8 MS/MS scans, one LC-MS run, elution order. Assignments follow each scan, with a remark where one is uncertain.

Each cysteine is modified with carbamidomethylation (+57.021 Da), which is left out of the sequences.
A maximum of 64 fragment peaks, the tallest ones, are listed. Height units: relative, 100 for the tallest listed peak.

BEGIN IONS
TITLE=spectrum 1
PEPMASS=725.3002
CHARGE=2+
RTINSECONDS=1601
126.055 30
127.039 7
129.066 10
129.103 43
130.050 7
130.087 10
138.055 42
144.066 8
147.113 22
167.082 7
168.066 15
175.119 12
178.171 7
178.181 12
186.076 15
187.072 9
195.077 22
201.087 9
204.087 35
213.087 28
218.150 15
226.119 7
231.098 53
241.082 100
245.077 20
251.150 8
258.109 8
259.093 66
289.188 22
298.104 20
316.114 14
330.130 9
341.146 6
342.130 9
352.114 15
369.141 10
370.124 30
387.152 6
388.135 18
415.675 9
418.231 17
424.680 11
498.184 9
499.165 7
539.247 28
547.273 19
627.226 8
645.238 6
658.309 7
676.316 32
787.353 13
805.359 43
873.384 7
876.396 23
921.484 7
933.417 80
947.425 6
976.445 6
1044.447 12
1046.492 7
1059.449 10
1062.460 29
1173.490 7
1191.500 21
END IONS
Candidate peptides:
#1 EEEEGAEEEEAAK (confidence 0.99)
Monoisotopic mass: 1448.5791 Da
Species: Mus musculus
Assigned peaks: 129.066 (internal-GA) | 129.103 (y(1)-H2O+) | 130.087 (y(1)-NH3+) | 147.113 (y(1)+) | 187.072 (internal-EG) | 201.087 (internal-AE) | 218.150 (y(2)+) | 231.098 (a(2)+) | 241.082 (b(2)-H2O+) | 258.109 (internal-EGA) | 259.093 (b(2)+) | 289.188 (y(3)+) | 298.104 (internal-EEG-H2O) | 316.114 (internal-EEG) | 330.130 (internal-AEE) | 370.124 (b(3)-H2O+) | 387.152 (internal-EEGA) | 388.135 (b(3)+) | 418.231 (y(4)+) | 499.165 (b(4)-H2O+) | 547.273 (y(5)+) | 627.226 (b(6)-H2O+) | 645.238 (b(6)+) | 658.309 (y(6)-H2O+) | 676.316 (y(6)+) | 787.353 (y(7)-H2O+) | 805.359 (y(7)+) | 876.396 (y(8)+) | 933.417 (y(9)+) | 1044.447 (y(10)-H2O+) | 1062.460 (y(10)+) | 1173.490 (y(11)-H2O+) | 1191.500 (y(11)+)

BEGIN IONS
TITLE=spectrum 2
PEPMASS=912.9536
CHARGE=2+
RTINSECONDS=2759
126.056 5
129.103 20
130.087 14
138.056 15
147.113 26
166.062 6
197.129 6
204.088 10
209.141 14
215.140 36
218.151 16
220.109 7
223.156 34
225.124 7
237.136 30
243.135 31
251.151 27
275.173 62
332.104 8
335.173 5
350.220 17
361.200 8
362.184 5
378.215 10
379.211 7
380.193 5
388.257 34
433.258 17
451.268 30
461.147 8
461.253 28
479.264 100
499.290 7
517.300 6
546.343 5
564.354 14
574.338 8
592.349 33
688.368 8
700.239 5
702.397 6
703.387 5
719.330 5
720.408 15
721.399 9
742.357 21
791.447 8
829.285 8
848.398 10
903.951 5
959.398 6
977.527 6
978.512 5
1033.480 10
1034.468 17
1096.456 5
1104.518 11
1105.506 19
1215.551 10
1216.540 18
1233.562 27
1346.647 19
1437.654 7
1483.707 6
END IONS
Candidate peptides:
#1 EIVHIQAGQ(deam)CGNQ(deam)IGAK (confidence 0.45)
#2 EIVHLQAGQ(deam)CGNQ(deam)IGAK (confidence 0.45)
Assigned peaks, taking the likeliest candidate: 129.103 (y(1)-H2O+) | 130.087 (y(1)-NH3+) | 147.113 (y(1)+) | 209.141 (internal-VH-CO) | 215.140 (a(2)+) | 218.151 (y(2)+) | 223.156 (internal-HI-CO) | 225.124 (b(2)-H2O+) | 237.136 (internal-VH) | 243.135 (b(2)+) | 251.151 (internal-HI) | 275.173 (y(3)+) | 332.104 (internal-CGN) | 350.220 (internal-IVH) | 379.211 (internal-HIQ) | 388.257 (y(4)+) | 451.268 (a(4)+) | 461.147 (internal-Q(deam)CGN) | 461.253 (b(4)-H2O+) | 479.264 (b(4)+) | 517.300 (y(5)+) | 564.354 (a(5)+) | 574.338 (b(5)-H2O+) | 592.349 (b(5)+) | 688.368 (y(7)+) | 702.397 (b(6)-H2O+) | 703.387 (b(6)-NH3+) | 719.330 (b(13)++) | 720.408 (b(6)+) | 742.357 (y(14)++) | 791.447 (b(7)+) | 848.398 (y(8)+) | 903.951 (p-H2O++) | 1034.468 (y(10)+) | 1105.506 (y(11)+) | 1216.540 (y(12)-NH3+) | 1233.562 (y(12)+) | 1346.647 (y(13)+) | 1437.654 (b(13)+) | 1483.707 (y(14)+)

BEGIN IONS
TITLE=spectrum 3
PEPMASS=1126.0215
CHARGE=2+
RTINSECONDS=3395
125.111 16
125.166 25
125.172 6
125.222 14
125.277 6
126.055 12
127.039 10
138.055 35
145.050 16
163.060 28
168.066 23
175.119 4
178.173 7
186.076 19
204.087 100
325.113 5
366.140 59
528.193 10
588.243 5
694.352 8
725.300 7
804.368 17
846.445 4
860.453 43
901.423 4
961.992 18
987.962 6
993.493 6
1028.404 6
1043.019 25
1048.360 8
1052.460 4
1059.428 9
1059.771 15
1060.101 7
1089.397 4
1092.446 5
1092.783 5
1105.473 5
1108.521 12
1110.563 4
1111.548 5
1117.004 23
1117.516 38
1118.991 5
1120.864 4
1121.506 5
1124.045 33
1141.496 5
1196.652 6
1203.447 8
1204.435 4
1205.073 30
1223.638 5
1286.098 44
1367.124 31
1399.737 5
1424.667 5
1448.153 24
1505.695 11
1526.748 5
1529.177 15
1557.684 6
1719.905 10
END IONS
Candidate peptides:
#1 FQ(deam)SSHHSTDITSLDQYVER (confidence 0.85)
#2 something unlisted (confidence 0.15)
Monoisotopic mass: 2250.0189 Da
Species: Mus musculus
Assigned peaks: 175.119 (y(1)+) | 588.243 (b(5)+) | 694.352 (y(5)+) | 725.300 (b(6)+) | 987.962 (y(17)++) | 1028.404 (b(9)+) | 1117.004 (p-H2O++) | 1117.516 (p-NH3++) | 1141.496 (b(10)+) | 1223.638 (y(10)+) | 1526.748 (y(13)+) | 1557.684 (b(14)+)

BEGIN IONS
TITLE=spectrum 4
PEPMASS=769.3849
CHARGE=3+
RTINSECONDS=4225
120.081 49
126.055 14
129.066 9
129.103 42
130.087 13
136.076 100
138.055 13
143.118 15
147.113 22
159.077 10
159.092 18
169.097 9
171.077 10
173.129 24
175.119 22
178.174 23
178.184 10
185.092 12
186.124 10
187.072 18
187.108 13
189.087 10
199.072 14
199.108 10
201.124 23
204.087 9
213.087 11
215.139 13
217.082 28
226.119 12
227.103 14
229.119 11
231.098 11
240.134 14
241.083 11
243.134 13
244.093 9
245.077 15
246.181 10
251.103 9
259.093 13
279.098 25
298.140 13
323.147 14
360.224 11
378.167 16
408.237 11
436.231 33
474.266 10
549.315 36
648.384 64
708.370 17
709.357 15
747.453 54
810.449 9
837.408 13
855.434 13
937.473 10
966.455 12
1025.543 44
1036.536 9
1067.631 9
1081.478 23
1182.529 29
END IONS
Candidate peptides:
#1 GAHGIIVVYDVTDQ(deam)ESFNNVK (confidence 0.99)
Monoisotopic mass: 2305.1226 Da
Assigned peaks: 120.081 (imm F) | 129.066 (b(2)+) | 129.103 (y(1)-H2O+) | 130.087 (y(1)-NH3+) | 136.076 (imm Y) | 147.113 (y(1)+) | 173.129 (internal-VT-CO) | 189.087 (internal-TD-CO) | 199.072 (internal-TD-H2O) | 201.124 (internal-VT) | 217.082 (internal-TD) | 231.098 (internal-Q(deam)E-CO) | 241.083 (internal-Q(deam)E-H2O) | 245.077 (internal-DQ(deam)) | 246.181 (y(2)+) | 251.103 (internal-YD-CO) | 259.093 (internal-Q(deam)E) | 279.098 (internal-YD) | 323.147 (b(4)+) | 360.224 (y(3)+) | 378.167 (internal-VYD) | 408.237 (a(5)+) | 436.231 (b(5)+) | 474.266 (y(4)+) | 549.315 (b(6)+) | 648.384 (b(7)+) | 708.370 (y(6)+) | 747.453 (b(8)+) | 837.408 (y(7)+) | 966.455 (y(8)+) | 1025.543 (b(10)+) | 1081.478 (y(9)+) | 1182.529 (y(10)+)

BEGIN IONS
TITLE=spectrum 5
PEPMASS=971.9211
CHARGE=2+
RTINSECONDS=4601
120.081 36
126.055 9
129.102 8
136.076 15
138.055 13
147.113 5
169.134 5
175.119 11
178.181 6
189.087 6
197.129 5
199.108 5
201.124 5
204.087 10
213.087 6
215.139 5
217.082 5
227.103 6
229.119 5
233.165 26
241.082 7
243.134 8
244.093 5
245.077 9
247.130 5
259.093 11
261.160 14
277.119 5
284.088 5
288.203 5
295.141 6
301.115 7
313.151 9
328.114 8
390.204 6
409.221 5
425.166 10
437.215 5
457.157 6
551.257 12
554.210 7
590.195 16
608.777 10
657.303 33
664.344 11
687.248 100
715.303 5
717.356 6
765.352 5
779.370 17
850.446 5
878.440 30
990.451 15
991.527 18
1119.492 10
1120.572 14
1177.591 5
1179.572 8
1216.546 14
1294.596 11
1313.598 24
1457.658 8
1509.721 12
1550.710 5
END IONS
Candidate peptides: unknown

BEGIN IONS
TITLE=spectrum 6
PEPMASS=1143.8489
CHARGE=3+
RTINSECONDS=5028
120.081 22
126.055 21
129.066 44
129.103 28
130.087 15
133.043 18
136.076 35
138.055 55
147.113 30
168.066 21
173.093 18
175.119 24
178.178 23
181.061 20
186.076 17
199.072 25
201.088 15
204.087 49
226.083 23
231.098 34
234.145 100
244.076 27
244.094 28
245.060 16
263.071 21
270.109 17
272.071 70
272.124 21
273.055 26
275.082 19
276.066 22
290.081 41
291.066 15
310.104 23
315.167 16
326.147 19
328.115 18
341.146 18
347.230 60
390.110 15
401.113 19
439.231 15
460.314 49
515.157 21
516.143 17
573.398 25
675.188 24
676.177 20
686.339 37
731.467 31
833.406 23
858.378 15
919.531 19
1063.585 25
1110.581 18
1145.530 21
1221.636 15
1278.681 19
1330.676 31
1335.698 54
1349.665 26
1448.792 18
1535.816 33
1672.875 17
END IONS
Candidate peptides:
#1 ECENCDCLQGFQ(deam)LTHSLGGGTGSGMGTLLISK at M+1 (confidence 0.65)
#2 ECENCDCLQ(deam)GFQ(deam)LTHSLGGGTGSGMGTLLISK (confidence 0.10)
#3 ECENCDCLQ(deam)GFQLTHSLGGGTGSGMGTLLISK at M+1 (confidence 0.10)
Assigned peaks, taking the likeliest candidate: 120.081 (imm F) | 129.103 (y(1)-H2O+) | 130.087 (y(1)-NH3+) | 133.043 (imm C(cam)) | 147.113 (y(1)+) | 226.083 (internal-EN-H2O) | 234.145 (y(2)+) | 244.094 (internal-EN) | 272.071 (b(2)-H2O+) | 275.082 (internal-NC) | 276.066 (internal-CD) | 290.081 (b(2)+) | 315.167 (internal-SLGG) | 326.147 (internal-THS) | 347.230 (y(3)+) | 390.110 (internal-NCD) | 401.113 (b(3)-H2O+) | 439.231 (internal-LTHS) | 460.314 (y(4)+) | 515.157 (b(4)-H2O+) | 516.143 (b(4)-NH3+) | 573.398 (y(5)+) | 675.188 (b(5)-H2O+) | 676.177 (b(5)-NH3+) | 731.467 (y(7)+) | 919.531 (y(9)+) | 1063.585 (y(11)+) | 1110.581 (y(23)++) | 1278.681 (y(14)+) | 1335.698 (y(15)+) | 1448.792 (y(16)+) | 1535.816 (y(17)+) | 1672.875 (y(18)+)

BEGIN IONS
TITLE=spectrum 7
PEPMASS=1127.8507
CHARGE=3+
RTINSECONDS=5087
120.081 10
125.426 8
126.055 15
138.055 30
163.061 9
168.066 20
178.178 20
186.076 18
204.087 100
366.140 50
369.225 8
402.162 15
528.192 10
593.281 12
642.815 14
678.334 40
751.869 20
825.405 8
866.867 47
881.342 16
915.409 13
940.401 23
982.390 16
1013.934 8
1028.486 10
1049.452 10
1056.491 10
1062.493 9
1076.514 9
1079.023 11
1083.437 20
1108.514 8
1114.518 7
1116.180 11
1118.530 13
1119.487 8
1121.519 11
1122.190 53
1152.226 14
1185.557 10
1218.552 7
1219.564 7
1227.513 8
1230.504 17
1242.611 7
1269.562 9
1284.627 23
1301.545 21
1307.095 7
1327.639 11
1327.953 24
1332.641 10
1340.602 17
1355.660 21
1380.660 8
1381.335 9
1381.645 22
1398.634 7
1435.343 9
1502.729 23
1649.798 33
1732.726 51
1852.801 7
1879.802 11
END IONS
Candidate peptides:
#1 TFIGHESDINAVAFFPNGYAFTTGSDDATCR (confidence 0.90)
Monoisotopic mass: 3380.5044 Da
Assigned peaks: 120.081 (imm F) | 593.281 (b(11)++) | 642.815 (b(12)++) | 678.334 (b(13)++) | 751.869 (b(14)++) | 825.405 (b(15)++) | 866.867 (y(16)++) | 881.342 (y(8)+) | 940.401 (y(17)++) | 982.390 (y(9)+) | 1013.934 (y(18)++) | 1049.452 (y(19)++) | 1076.514 (b(20)++) | 1083.437 (y(10)+) | 1114.518 (b(10)+) | 1185.557 (b(11)+) | 1230.504 (y(11)+) | 1284.627 (b(12)+) | 1301.545 (y(12)+) | 1355.660 (b(13)+) | 1502.729 (b(14)+) | 1649.798 (b(15)+) | 1732.726 (y(16)+) | 1879.802 (y(17)+)

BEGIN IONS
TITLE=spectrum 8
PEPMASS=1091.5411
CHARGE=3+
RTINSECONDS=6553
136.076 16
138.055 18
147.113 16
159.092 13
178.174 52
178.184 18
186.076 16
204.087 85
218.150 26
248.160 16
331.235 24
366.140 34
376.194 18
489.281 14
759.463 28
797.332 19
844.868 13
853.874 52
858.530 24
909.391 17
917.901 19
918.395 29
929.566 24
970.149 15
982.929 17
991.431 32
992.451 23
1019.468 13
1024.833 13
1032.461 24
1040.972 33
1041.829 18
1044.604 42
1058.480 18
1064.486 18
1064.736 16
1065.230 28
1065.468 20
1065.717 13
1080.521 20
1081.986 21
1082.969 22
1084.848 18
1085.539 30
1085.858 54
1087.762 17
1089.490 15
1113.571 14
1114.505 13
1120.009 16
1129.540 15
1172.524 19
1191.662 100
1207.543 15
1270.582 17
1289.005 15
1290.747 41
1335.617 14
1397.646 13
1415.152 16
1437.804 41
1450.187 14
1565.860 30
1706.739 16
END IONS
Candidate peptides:
#1 EVYSHVTCATDTN(deam)NIQFVFDAVTDVIIAK at M+1 (confidence 0.90)
Monoisotopic mass: 3270.5755 Da
Species: Mus musculus
Assigned peaks: 136.076 (imm Y) | 147.113 (y(1)+) | 218.150 (y(2)+) | 331.235 (y(3)+) | 759.463 (y(7)+) | 797.332 (b(14)++) | 844.868 (b(15)-H2O++) | 853.874 (b(15)++) | 858.530 (y(8)+) | 909.391 (b(16)-NH3++) | 917.901 (b(16)++) | 918.395 (b(16)++ isotope) | 929.566 (y(9)+) | 982.929 (b(17)-NH3++) | 991.431 (b(17)++) | 1032.461 (b(18)-NH3++) | 1040.972 (b(18)++) | 1044.604 (y(10)+) | 1085.539 (p-NH3+++) | 1114.505 (b(19)++) | 1191.662 (y(11)+) | 1207.543 (b(21)++) | 1290.747 (y(12)+) | 1437.804 (y(13)+) | 1565.860 (y(14)+) | 1706.739 (b(15)+)

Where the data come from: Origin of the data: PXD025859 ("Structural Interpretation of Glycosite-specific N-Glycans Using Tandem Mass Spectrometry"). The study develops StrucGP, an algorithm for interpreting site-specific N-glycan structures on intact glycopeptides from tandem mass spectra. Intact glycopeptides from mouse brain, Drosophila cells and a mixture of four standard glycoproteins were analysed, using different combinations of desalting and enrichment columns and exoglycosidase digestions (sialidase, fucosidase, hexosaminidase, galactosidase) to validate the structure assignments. Proteins reduced (DTT), alkylated (iodoacetamide), trypsin digested twice, desalted on C18/HLB; intact glycopeptides enriched by Oasis MAX and/or ZIC-HILIC in different orders; some treated with exoglycosidases; LC-MS/MS on Orbitrap Fusion Lumos with stepped collision energy. Proteins were proteolysed with trypsin. For these measurements the instrument was Orbitrap Fusion Lumos and fragmentation was done by HCD.